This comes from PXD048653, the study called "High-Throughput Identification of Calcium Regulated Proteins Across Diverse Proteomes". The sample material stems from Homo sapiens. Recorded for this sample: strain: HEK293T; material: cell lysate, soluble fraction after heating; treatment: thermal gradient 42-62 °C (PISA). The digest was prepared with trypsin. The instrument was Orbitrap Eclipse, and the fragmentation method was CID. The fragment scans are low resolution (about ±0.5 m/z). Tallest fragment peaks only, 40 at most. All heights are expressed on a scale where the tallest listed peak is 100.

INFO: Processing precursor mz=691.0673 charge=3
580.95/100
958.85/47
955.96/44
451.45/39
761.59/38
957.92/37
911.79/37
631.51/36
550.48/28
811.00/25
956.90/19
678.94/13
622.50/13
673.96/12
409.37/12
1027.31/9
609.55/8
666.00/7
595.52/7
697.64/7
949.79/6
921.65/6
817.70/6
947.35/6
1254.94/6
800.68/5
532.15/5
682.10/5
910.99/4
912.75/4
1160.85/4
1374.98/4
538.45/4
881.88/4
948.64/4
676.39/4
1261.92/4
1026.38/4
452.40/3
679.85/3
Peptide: [+304.2071]-NRLEPMDTIFVK[+304.2071] [0.99]
Mods: a TMTpro tag on the N-terminus and a TMTpro tag on K12
Molecular formula: C81[13C]14H157N19[15N]4O25S
Theoretical neutral mass: 2070.1793 Da
Explained intensity: 61%
From protein: Rho GTPase-activating protein 21 (ARHGAP21, Q5T5U3)
Protein positions: 94-105
Protein's organism: Homo sapiens
Residues whose order the peaks leave open: N1-E4, P5-D7
Interpreted peaks: 451.45 -> y1; 550.48 -> y2; 697.64 -> y3; 911.79 -> y5; 1254.94 -> y8; 817.70 -> b4; 409.37 -> b4²⁺; 1160.85 -> b7; 580.95 -> b7²⁺; 1261.92 -> b8; 631.51 -> b8²⁺; 1374.98 -> b9; 761.59 -> b10²⁺; 800.68 -> b4-NH3; 622.50 -> b8-H2O²⁺; 678.94 -> b9-H2O²⁺; 811.00 -> b11²⁺ or y4; 452.40 -> y1 M+1; 912.75 -> y5 M+1